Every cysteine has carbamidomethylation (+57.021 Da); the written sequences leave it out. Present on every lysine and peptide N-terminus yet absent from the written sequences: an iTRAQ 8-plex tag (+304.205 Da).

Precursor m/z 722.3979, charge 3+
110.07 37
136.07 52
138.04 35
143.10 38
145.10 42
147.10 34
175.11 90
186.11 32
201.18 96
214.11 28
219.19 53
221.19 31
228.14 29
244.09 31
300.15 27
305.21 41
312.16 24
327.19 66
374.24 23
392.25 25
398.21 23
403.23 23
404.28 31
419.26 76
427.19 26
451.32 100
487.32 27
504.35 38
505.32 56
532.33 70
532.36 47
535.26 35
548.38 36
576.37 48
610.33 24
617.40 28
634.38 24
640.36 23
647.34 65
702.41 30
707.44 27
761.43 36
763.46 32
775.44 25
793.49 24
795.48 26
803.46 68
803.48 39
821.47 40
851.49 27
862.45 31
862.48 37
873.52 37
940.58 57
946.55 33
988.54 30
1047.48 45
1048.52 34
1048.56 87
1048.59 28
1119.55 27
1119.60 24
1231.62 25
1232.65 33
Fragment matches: 392.25 is b1 | 487.32 is b2-H2O | 505.32 is b2 | 548.38 is a3 | 576.37 is b3 | 647.34 is y5 | 702.41 is b5-H2O | 803.46 is b6-H2O | 821.47 is b6 | 873.52 is y7 | 988.54 is y8 | 1048.59 is b9 | 1231.62 is y11
Best hit: SLAGSTIGGEDLLQNVMR
Confidence in the match: high, 90%
Modifications: only the fixed ones
Formula: C84[13C]7H157N26[15N]O31S
Calculated mass: 2164.1465 Da
Bonds covered: 9 of 17
Protein match: Heat shock 70 kDa protein 8 (Ahy_A09g042354, A0A445BFL2)
Protein positions: 254-271

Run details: The sample originates from Arachis hypogaea. Sample details: run type: fraction series; material: shell; extract: high-pH reversed-phase peptide fraction; itraq channels: mixed treatment conditions. Proteolytic enzyme: trypsin. Mass spectrometer used: TripleTOF 5600.